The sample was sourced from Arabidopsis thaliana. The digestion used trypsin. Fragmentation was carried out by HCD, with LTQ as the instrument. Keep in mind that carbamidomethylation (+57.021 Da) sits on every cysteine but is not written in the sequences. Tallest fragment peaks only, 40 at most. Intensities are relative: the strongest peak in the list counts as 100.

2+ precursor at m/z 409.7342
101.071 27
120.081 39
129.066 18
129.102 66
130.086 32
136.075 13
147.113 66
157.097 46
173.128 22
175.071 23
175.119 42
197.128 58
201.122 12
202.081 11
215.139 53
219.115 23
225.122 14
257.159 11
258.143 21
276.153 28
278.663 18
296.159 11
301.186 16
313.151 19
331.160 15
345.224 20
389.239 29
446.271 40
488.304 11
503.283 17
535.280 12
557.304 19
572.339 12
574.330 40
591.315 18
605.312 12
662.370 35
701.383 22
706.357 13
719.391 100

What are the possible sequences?
VGSSVIEK
Confidence: almost certain

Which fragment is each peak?
129.102 a2 | 130.086 y1-NH3 | 147.113 y1 | 157.097 b2 | 175.071 internal SS | 258.143 y2-H2O | 276.153 y2 | 313.151 b4-H2O | 331.160 b4 | 389.239 y3 | 488.304 y4 | 662.370 y6 | 701.383 y7-H2O | 719.391 y7